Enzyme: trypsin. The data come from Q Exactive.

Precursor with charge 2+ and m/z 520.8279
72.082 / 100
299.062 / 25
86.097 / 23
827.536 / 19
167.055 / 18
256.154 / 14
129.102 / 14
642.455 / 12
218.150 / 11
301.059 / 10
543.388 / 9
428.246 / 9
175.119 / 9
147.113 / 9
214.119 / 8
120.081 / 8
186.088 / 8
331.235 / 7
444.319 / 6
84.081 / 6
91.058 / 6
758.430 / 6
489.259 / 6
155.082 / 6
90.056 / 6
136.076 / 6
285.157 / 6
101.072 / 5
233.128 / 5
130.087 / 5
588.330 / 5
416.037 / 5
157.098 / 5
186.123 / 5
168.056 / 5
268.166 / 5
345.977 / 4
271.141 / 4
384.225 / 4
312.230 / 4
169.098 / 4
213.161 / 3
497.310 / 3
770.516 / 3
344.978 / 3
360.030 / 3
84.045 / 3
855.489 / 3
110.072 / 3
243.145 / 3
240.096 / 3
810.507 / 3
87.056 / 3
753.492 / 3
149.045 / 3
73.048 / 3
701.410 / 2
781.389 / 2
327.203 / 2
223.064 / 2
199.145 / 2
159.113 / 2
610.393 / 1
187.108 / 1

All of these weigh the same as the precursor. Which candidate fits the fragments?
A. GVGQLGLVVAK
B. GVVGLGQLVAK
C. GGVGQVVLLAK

Candidate C.

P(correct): 0.99
Peaks accounted for: imm(V) at 72.082 | imm(Q-NH3) at 84.045 | imm(K-NH3) at 84.081 | imm(L/I) at 86.097 | a2 at 87.056 | imm(Q) at 101.072 | y1-H2O at 129.102 | y1-NH3 at 130.087 | y1 at 147.113 | internal GV at 157.098 | internal GQ at 186.088 | a3 at 186.123 | internal VV at 199.145 | internal VL at 213.161 | b3 at 214.119 | y2 at 218.150 | a4 at 243.145 | b4 at 271.141 | internal VGQ at 285.157 | internal VVL at 312.230 | internal QVV at 327.203 | y3 at 331.235 | internal VGQV at 384.225 | y4 at 444.319 | y5 at 543.388 | y6 at 642.455 | y7-NH3 at 753.492 | y7 at 770.516 | y8-NH3 at 810.507 | y8 at 827.536